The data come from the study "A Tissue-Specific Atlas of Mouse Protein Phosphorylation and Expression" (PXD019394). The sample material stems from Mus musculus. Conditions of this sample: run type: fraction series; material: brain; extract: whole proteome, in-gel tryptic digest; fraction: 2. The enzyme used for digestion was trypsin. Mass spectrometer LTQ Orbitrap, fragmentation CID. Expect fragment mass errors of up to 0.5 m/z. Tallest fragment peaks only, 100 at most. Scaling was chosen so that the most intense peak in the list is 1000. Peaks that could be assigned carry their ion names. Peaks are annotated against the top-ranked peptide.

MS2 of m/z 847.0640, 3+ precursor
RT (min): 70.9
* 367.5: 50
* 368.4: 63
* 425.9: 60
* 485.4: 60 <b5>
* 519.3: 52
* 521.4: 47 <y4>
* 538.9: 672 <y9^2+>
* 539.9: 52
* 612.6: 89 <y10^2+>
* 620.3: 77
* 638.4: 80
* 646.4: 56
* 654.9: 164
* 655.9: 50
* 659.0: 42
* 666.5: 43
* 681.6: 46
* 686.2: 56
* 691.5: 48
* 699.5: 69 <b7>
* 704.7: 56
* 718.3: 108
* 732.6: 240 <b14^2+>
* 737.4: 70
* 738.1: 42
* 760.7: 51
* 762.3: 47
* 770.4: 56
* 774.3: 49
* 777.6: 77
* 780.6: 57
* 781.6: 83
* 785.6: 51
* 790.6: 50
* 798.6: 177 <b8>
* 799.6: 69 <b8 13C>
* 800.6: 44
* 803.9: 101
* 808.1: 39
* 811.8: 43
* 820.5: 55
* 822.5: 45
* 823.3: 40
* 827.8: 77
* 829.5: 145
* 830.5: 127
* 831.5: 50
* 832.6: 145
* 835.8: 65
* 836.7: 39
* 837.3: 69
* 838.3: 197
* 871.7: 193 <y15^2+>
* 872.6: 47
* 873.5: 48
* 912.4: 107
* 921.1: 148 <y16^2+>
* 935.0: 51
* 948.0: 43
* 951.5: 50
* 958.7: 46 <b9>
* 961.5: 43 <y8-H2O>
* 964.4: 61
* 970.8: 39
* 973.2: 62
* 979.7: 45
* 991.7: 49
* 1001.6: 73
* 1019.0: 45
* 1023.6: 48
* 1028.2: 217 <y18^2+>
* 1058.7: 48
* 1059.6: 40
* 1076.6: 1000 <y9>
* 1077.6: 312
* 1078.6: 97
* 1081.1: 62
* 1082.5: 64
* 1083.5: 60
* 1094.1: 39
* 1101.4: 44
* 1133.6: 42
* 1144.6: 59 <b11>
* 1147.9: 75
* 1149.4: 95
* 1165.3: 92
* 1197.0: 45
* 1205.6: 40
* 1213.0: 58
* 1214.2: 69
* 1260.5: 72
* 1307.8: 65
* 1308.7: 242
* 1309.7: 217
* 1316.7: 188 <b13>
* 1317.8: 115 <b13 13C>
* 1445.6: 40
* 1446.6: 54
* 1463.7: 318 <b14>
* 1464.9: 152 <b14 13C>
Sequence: LGQSVTLVC(+57.02)DADGFPEPTMSWTK (confidence 0.99)
Theoretical neutral mass: 2538.1771 Da
Precursor error: -2.7 ppm
Share of listed intensity explained: 40%
Bonds covered: 8 of 22
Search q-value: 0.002
Source protein: Neural cell adhesion molecule 1 (Ncam1, P13595)
Organism: Mus musculus
Observed mass: 2538.170 Da
Specificity: one end was not made by the enzyme
Stretches of unproven order: L1-V5, T6-L7, D10-A11, D12-G13, P15-M19, S20-K23